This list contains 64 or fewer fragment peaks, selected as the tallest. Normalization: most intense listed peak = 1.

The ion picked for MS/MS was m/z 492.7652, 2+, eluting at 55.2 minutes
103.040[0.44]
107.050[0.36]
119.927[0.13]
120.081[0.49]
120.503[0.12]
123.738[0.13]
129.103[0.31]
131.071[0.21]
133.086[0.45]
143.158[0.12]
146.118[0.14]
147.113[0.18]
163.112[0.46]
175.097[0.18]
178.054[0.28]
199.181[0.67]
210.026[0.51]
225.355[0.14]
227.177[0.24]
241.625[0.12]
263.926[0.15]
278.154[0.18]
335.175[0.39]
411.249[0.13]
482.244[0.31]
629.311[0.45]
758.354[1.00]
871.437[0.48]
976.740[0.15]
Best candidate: ILEFFGMK (confident)
Elemental formula: C48H73N9O11S
Calculated monoisotopic mass: 983.5150 Da
Mass error: +0.8 ppm
Intensity explained: 54%
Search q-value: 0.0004
Neutral mass: 983.516 Da
Order not shown by the fragments: none
Ion assignments: 147.113 -> y1, 278.154 -> y2, 335.175 -> y3, 482.244 -> y4, 241.625 -> y4(2+), 629.311 -> y5, 758.354 -> y6, 871.437 -> y7, 227.177 -> b2, 129.103 -> y1-H2O, 199.181 -> a2, 120.081 -> imm F

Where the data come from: The peptides result from digestion with trypsin. The fragmentation method was HCD, and the measurements were made on Q Exactive.